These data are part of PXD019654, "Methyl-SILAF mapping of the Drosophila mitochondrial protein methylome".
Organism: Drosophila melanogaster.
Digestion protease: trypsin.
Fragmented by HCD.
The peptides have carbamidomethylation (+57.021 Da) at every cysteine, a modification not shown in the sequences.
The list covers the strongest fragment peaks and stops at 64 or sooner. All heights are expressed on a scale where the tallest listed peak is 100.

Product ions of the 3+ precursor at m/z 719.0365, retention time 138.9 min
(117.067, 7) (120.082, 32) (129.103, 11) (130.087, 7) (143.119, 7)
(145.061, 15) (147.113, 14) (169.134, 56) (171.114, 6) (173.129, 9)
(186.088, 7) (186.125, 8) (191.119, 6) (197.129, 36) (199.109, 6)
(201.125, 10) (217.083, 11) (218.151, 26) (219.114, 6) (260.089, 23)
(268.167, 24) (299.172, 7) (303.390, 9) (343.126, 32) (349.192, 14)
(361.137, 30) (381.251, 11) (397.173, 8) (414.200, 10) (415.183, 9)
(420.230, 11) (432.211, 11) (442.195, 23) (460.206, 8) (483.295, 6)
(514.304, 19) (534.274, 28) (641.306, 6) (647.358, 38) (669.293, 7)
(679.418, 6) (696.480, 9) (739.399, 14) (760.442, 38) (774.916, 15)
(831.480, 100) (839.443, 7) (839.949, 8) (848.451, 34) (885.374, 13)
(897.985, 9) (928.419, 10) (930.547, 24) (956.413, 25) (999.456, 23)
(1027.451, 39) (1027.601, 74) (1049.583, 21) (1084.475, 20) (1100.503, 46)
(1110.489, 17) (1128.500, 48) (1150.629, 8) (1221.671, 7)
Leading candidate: unassigned
Measured neutral mass: 2154.088 Da